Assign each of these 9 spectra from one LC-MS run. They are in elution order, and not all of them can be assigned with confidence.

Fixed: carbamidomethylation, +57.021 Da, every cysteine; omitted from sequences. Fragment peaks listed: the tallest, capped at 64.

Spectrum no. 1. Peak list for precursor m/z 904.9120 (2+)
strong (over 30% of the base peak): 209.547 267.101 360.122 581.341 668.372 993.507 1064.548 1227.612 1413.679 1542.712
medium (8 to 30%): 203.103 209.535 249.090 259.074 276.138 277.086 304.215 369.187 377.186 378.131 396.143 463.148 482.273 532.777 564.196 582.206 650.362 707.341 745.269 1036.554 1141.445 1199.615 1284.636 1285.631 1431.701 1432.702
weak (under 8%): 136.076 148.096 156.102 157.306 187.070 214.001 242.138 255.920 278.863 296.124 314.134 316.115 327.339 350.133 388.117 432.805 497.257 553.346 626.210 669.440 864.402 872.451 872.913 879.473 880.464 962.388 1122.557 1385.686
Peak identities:
267.101: y2 +M(+15.99)T
396.143: y3 +E
582.206: y5 +GE
745.269: y6 +Y
1141.445: y11
369.187: b3 +RPD
482.273: b4 +I
581.341: b5 +V
668.372: b6 +S
879.473: b9 +PGG
993.507: b10 +N
497.257: b10++
1064.548: b11 +A
532.777: b11++
1227.612: b12 +Y
1284.636: b13 +G
1413.679: b14 +E
707.341: b14++
1542.712: b15 +E
203.103: y2-CH4SO
249.090: y2-H2O
378.131: y3-H2O
564.196: y5-H2O
650.362: b6-H2O
553.346: a5
1036.554: a11
1199.615: a12
1385.686: a14
872.913: precursor-CH4SO++
187.070: int(GE)
259.074: int(EM(+15.99)-H2O)
277.086: int(EM(+15.99))
316.115: int(GEE)
350.133: int(YGE)
463.148: int(GEEM(+15.99))
136.076: immonium Y
1285.631: b13 isotope
Candidates:
1) RPDIVSPGGNAYGEEM(+15.99)T [confident, 99%]
Molecular formula: C75H117N21O29S
Protein: Allophycocyanin alpha chain (apcA, Q01951)
Order not fixed by the main ion series: R1-D3, P7-G9, M16-T17

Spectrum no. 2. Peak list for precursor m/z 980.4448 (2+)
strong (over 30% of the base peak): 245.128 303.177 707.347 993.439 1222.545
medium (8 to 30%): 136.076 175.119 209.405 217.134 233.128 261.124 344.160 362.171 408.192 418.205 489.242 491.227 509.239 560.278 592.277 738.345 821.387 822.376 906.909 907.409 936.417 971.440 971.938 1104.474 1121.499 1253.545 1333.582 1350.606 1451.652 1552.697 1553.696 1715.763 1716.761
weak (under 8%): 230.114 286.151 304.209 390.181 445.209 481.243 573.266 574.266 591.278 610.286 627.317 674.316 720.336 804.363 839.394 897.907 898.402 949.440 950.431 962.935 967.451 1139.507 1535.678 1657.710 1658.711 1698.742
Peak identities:
175.119: y1 +R
303.177: y2 +Q
418.205: y3 +D
489.242: y4 +A
560.278: y5 +A
707.347: y6 +F
822.376: y7 +N(+0.98)
936.417: y8 +N
993.439: y9 +G
1121.499: y10 +Q
1222.545: y11 +T
1350.606: y12 +Q
1451.652: y13 +T
1552.697: y14 +T
1715.763: y15 +Y
906.909: y16++ +P
245.128: b2 +FP
408.192: b3 +Y
509.239: b4 +T
610.286: b5 +T
738.345: b6 +Q
839.394: b7 +T
967.451: b8 +Q
1253.545: b11 +GNN(+0.98)
1657.710: b15
286.151: y2-NH3
804.363: y7-H2O
1104.474: y10-NH3
1333.582: y12-NH3
1535.678: y14-NH3
1698.742: y15-NH3
897.907: y16-H2O++
898.402: y16-NH3++
390.181: b3-H2O
491.227: b4-H2O
592.277: b5-H2O
720.336: b6-H2O
821.387: b7-H2O
949.440: b8-H2O
950.431: b8-NH3
217.134: a2
481.243: a4
971.440: precursor-H2O++
971.938: precursor-NH3++
230.114: int(TQ)
233.128: int(PY-CO)
261.124: int(PY)
344.160: int(PYT-H2O)
362.171: int(PYT)
591.278: int(PYTTQ)
136.076: immonium Y
907.409: y16++ isotope
1553.696: y14 isotope
1658.711: b15 isotope
1716.761: y15 isotope
Candidates:
1) FPYTTQTQGNN(+0.98)FAADQR [likely, 65%]
2) FPYTTQTQGN(+0.98)NFAADQR [unlikely, 30%]
The peaks do not settle the modification site.
Protein: C-phycocyanin alpha subunit (cpcA, Q54715)

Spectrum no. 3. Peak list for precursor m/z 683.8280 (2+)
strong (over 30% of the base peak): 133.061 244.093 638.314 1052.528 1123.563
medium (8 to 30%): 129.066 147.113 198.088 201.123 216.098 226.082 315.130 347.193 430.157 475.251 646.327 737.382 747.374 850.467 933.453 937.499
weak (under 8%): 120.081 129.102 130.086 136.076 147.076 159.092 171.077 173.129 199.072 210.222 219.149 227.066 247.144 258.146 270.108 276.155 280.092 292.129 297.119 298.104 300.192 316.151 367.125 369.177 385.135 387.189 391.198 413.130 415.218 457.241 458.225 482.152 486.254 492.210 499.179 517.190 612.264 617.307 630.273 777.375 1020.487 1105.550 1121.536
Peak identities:
147.113: y1 +K
276.155: y2 +E
347.193: y3 +A
475.251: y4 +Q
638.314: y5 +Y
737.382: y6 +V
850.467: y7 +L
937.499: y8 +S
1052.528: y9 +D
1123.563: y10 +A
244.093: b2 +N(+0.98)Q
315.130: b3 +A
430.157: b4 +D
517.190: b5 +S
630.273: b6 +L
129.102: y1-H2O
130.086: y1-NH3
258.146: y2-H2O
457.241: y4-H2O
458.225: y4-NH3
1105.550: y10-H2O
617.307: y11-H2O++
226.082: b2-H2O
227.066: b2-NH3
297.119: b3-H2O
298.104: b3-NH3
413.130: b4-NH3
499.179: b5-H2O
612.264: b6-H2O
216.098: a2
173.129: int(SL-CO)
201.123: int(SL)
292.129: int(YQ)
300.192: int(SLV)
316.151: int(DSL)
387.189: int(ADSL)
391.198: int(VYQ)
415.218: int(DSLV)
492.210: int(YQAE)
136.076: immonium Y
Candidates:
1) N(+0.98)QADSLVYQAEK [probable, 85%]
2) NQ(+0.98)ADSLVYQAEK [unlikely, 15%]
The peaks do not settle the modification site.
Molecular formula: C58H91N15O23
Protein: Chaperone protein DnaK2 (dnaK2, P22358)
Order not fixed by the main ion series: N1-Q2

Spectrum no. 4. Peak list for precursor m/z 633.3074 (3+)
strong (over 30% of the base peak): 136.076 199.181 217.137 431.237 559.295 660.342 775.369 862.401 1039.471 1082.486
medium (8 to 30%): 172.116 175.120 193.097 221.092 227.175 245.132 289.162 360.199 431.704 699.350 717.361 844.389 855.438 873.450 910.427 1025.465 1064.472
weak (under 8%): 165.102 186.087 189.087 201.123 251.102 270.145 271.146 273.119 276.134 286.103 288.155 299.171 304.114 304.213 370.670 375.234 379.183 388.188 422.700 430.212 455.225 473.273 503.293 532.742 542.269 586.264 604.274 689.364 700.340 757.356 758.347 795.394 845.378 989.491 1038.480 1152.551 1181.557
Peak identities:
175.120: y1 +R
289.162: y2 +N
360.199: y3 +A
431.237: y4 +A
559.295: y5 +Q
660.342: y6 +T
775.369: y7 +N(+0.98)
388.188: y7++
862.401: y8 +S
431.704: y8++
1025.465: y9 +Y
1082.486: y10 +G
1181.557: y11 +V
245.132: b2 +ML
430.212: b4 +GQ
604.274: b6 +SS
717.361: b7 +L
873.450: b9 +VG
542.269: y5-NH3
757.356: y7-H2O
758.347: y7-NH3
379.183: y7-H2O++
844.389: y8-H2O
845.378: y8-NH3
422.700: y8-H2O++
1064.472: y10-H2O
532.742: y10-H2O++
586.264: b6-H2O
699.350: b7-H2O
700.340: b7-NH3
855.438: b9-H2O
217.137: a2
689.364: a7
186.087: int(GQ)
193.097: int(GY-CO)
201.123: int(SL)
221.092: int(GY)
251.102: int(YS)
270.145: int(SSL-H2O)
273.119: int(GQS)
286.103: int(SN(+0.98)T-H2O)
288.155: int(SSL)
299.171: int(LGQ)
304.114: int(SN(+0.98)T)
136.076: immonium Y
Candidates:
1) MLGQSSLVGYSN(+0.98)TQAANR [confident, 99%]
Molecular formula: C78H128N24O29S
Protein: Phycobilisome 8.9 kDa linker polypeptide, phycocyanin-associated, rod (cpcD, P73202)
Order not fixed by the main ion series: M1-L2, G3-Q4

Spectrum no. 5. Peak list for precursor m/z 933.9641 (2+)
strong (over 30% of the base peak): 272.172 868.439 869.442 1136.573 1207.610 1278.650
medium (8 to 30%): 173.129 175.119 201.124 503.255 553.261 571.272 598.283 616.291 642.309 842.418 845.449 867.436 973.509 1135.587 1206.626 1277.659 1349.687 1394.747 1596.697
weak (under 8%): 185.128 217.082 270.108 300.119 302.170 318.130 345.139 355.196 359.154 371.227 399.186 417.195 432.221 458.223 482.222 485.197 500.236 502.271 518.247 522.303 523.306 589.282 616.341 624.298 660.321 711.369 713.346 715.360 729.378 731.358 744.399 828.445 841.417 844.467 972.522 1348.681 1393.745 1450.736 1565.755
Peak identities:
175.119: y1 +R
432.221: y3 +QQ(+0.98)
503.255: y4 +A
616.341: y5 +L
744.399: y6 +Q
845.449: y7 +T
973.509: y8 +Q
1136.573: y9 +Y
1207.610: y10 +A
1278.650: y11 +A
1349.687: y12 +A
1450.736: y13 +T
1565.755: y14 +D
201.124: b2 +SL
302.170: b3 +T
417.195: b4 +D
518.247: b5 +T
589.282: b6 +A
660.321: b7 +A
731.358: b8 +A
399.186: b4-H2O
500.236: b5-H2O
571.272: b6-H2O
642.309: b7-H2O
713.346: b8-H2O
173.129: a2
185.128: int(LA)
217.082: int(TD)
300.119: int(TDT-H2O)
318.130: int(TDT)
359.154: int(DTAA)
Candidates:
1) SLTDTAAAYQTQLAQQ(+0.98)R [possible, 50%]
2) SLTDTAAAYQTQLAQ(+0.98)QR [possible, 45%]
The peaks do not settle the modification site.
Protein: Membrane-associated protein Vipp1 (vipp1, Q55707)

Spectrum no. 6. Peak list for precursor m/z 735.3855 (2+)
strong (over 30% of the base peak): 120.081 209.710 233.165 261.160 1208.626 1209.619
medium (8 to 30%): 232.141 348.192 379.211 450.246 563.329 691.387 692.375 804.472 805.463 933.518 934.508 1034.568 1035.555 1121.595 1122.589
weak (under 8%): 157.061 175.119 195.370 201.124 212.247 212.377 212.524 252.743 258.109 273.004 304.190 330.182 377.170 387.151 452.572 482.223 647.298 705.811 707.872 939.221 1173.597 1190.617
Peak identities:
175.119: y1 +R
232.141: y2 +G
379.211: y3 +F
450.246: y4 +A
563.329: y5 +I
692.375: y6 +Q(+0.98)
805.463: y7 +L
934.508: y8 +E
1035.555: y9 +T
1122.589: y10 +S
1209.619: y11 +S
261.160: b2 +FL
348.192: b3 +S
330.182: b3-H2O
647.298: b6-H2O
233.165: a2
201.124: int(LS)
120.081: immonium F
Candidates:
1) FLSSTELQ(+0.98)IAFGR [probable, 90%]
2) FLSSTELQIAFGR picked at isotope +1 [unlikely, 10%]
The extra dalton could be deamidation or an isotope peak.
Molecular formula: C67H104N16O21
Protein: C-phycocyanin alpha subunit (cpcA, Q54715)
Order not fixed by the main ion series: F1-L2

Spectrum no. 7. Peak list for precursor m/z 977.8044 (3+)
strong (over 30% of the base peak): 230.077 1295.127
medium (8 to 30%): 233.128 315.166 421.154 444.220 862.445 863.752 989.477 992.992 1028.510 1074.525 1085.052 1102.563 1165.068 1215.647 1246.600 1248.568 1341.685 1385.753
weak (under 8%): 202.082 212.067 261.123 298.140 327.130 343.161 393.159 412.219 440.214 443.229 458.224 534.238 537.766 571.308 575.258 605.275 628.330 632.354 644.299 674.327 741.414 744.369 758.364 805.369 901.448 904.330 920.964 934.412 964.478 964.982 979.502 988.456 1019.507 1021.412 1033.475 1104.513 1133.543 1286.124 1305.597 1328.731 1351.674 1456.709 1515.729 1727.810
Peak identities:
632.354: y5
862.445: y7 +TE
1074.525: y9 +PD
537.766: y9++
1341.685: y12 +GPL
1456.709: y13 +D
920.964: y16++ +IRD
964.478: y17++ +S
992.992: y18++ +G
1028.510: y19++ +A
1085.052: y20++ +L
1165.068: y21++ +C
1246.600: y22++ +Y
1295.127: y23++ +P
863.752: y23+++
1351.674: y24++ +I
901.448: y24+++
230.077: b2 +N(+0.98)N
343.161: b3 +I
440.214: b4 +P
744.369: y6-NH3
1019.507: y19-H2O++
1286.124: y23-H2O++
212.067: b2-H2O
202.082: a2
315.166: a3
412.219: a4
233.128: int(PY-CO)
261.123: int(PY)
421.154: int(PYC)
534.238: int(IPYC)
605.275: int(PYCLA)
964.982: y17++ isotope
Candidates:
1) N(+0.98)NIPYCLAGSIRDDGPLPDTEMNLVR [likely, 65%]
2) NN(+0.98)IPYCLAGSIRDDGPLPDTEMNLVR [unlikely, 35%]
The peaks do not settle the modification site.
Protein: Bifunctional arginine dihydrolase/ornithine cyclodeaminase ArgZ (argZ, P74535)

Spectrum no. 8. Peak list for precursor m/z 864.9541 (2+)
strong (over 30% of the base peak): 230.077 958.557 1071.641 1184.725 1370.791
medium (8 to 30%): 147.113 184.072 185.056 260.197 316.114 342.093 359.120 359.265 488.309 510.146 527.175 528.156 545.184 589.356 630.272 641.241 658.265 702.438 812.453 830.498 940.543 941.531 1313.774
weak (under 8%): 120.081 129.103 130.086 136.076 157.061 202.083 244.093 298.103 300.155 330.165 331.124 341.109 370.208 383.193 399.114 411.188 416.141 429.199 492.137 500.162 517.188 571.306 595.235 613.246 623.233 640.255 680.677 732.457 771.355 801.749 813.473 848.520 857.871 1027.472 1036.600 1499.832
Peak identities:
147.113: y1 +K
260.197: y2 +L
359.265: y3 +V
488.309: y4 +E
589.356: y5 +T
702.438: y6 +L
830.498: y7 +Q
958.557: y8 +Q
1071.641: y9 +I
1184.725: y10 +I
1313.774: y11 +E
1370.791: y12 +G
1499.832: y13 +E
230.077: b2 +NN(+0.98)
359.120: b3 +E
416.141: b4 +G
545.184: b5 +E
658.265: b6 +I
771.355: b7 +I
1027.472: b9 +QQ
129.103: y1-H2O
130.086: y1-NH3
813.473: y7-NH3
940.543: y8-H2O
941.531: y8-NH3
341.109: b3-H2O
342.093: b3-NH3
399.114: b4-NH3
527.175: b5-H2O
528.156: b5-NH3
640.255: b6-H2O
641.241: b6-NH3
202.083: a2
331.124: a3
517.188: a5
630.272: a6
298.103: int(EGE-H2O)
300.155: int(GEI)
316.114: int(EGE)
330.165: int(TEV)
370.208: int(IQQ)
429.199: int(EGEI)
Candidates:
1) NN(+0.98)EGEIIQQLTEVLK [likely, 80%]
2) N(+0.98)NEGEIIQQLTEVLK [unlikely, 20%]
The peaks do not settle the modification site.
Protein: Aminopeptidase N (ape2, P74527)

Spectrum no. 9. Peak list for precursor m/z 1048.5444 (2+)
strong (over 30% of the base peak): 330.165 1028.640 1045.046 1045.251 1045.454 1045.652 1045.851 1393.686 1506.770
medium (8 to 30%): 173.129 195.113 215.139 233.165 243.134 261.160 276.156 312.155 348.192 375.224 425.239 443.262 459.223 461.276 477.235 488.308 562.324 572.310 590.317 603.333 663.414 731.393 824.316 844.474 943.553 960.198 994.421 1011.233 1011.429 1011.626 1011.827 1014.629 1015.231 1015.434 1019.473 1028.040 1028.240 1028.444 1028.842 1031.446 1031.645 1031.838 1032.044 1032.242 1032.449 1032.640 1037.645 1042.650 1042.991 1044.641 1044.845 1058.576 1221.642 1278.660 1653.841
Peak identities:
276.156: y2 +EK
375.224: y3 +V
488.308: y4 +L
603.333: y5 +D
731.393: y6 +Q
844.474: y7 +L
943.553: y8 +V
1058.576: y9 +D
1221.642: y10 +Y
1278.660: y11 +G
1393.686: y12 +N(+0.98)
1506.770: y13 +L
1653.841: y14 +F
243.134: b2 +LE
330.165: b3 +S
590.317: b5 +LF
312.155: b3-H2O
425.239: b4-H2O
572.310: b5-H2O
215.139: a2
562.324: a5
348.192: int(SLF)
461.276: int(SLFL)
477.235: int(ESLF)
Candidates:
1) LESLFLN(+0.98)GYDVLQDLVEK [confident, 99%]
Molecular formula: C96H150N20O32
Protein: Sensory transduction histidine kinase (slr0073, Q55788)
Order not fixed by the main ion series: L1-E2, E17-K18

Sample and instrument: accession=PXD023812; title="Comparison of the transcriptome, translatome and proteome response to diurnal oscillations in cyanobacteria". The biological source of the sample is Synechocystis sp. PCC 6803 substr. GT-I. Sample details: strain: PCC 6803 substrain GT-I; material: cells; medium: BG-11; setting: turbidostat photobioreactor, artificial day-night light regime, 7% CO2. Digestion of the proteins employed trypsin. Instrument = Q Exactive HF; fragmentation = HCD.